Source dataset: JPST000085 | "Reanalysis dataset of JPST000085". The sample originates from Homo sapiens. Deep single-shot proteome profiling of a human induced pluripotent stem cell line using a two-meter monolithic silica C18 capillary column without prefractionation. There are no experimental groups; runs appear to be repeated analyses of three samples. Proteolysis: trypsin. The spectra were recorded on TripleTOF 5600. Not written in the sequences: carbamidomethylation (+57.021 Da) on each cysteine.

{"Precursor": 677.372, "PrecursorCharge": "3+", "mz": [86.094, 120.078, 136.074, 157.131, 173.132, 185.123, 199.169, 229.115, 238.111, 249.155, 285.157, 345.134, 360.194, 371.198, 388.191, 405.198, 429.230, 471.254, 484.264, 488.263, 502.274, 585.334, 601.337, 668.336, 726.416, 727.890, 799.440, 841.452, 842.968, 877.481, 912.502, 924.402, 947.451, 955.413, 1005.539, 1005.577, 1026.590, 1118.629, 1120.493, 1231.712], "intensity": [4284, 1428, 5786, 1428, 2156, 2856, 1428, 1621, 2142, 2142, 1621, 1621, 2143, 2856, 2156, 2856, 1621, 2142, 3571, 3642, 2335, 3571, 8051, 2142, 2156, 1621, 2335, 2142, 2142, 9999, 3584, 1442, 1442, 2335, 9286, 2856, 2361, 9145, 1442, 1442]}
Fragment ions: 360.19 y4, 488.26 y5, 601.34 y6, 877.48 y8, 1005.54 y9, 1118.63 y10, 1231.71 y11, 912.50 b9, 668.34 b7-H2O, 157.13 a2, 229.12 int DL, 429.23 int SDLL, 86.09 imm(L/I), 136.07 imm(Y)
ID: LADLASDLLLQYLLQGGAR
Match confidence: 90%
Formula: C91H152N24O28
Calculated monoisotopic mass: 2029.1208 Da
Intensity explained: 53%
Cleavages seen: 7 of 18
Protein: Neurosecretory protein VGF (VGF, O15240)
Taxon: Homo sapiens
Neutral mass: 2029.094 Da